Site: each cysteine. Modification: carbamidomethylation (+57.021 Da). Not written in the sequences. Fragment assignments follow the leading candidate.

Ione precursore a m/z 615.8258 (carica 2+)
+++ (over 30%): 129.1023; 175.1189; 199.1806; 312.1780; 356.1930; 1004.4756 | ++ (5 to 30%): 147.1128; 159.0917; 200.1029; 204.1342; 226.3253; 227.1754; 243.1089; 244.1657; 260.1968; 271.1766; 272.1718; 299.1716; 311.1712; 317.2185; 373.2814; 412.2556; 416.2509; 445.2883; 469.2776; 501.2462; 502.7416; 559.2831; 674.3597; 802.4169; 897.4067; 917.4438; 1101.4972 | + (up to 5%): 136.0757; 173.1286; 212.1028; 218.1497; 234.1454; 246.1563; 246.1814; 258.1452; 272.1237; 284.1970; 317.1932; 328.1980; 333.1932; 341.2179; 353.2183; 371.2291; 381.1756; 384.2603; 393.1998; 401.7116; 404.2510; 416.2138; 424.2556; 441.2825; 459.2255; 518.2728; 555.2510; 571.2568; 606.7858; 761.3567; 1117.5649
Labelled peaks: 175.1189: y1 +R; 246.1563: y2 +A; 317.1932: y3 +A; 445.2883: y4 +K; 674.3597: y6 +ND; 802.4169: y7 +Q; 401.7116: y7^2+; 917.4438: y8 +D; 459.2255: y8^2+; 1004.4756: y9 +S; 502.7416: y9^2+; 1117.5649: y10 +I; 559.2831: y10^2+; 227.1754: b2 +LI; 393.1998: y7-17^2+; 199.1806: a2; 271.1766: internal-KAA
First choice: LISDQNDKAAR (high, 99%)
Modifications: none
Elemental formula: C50H87N17O19
Calculated monoisotopic mass: 1229.6364 Da
Precursor error: +0.5 ppm
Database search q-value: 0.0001
Source protein: Lamin B2 (Lmnb2, D3ZLC1)
Location: 287-297
Protein's organism: Rattus norvegicus
Measured neutral mass: 1229.637 Da
Residues whose order the peaks leave open: N6-D7

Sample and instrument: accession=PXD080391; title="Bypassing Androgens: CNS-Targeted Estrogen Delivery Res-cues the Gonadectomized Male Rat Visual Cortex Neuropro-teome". The biological material was derived from Rattus norvegicus. The study asks how androgen deprivation by orchiectomy changes the visual cortex proteome of male Brown Norway rats. It also tests whether brain-targeted estradiol delivery from DHED prodrug eye drops reverses these changes. The discovery comparison is intact (naive) versus orchiectomized rats, n=5 each; a second set compares orchiectomized rats given DHED or vehicle eye drops for 21 days. Sample conditions: strain: Brown Norway; material: visual cortex. Digestion enzyme: trypsin. Instrument | Orbitrap Exploris 480.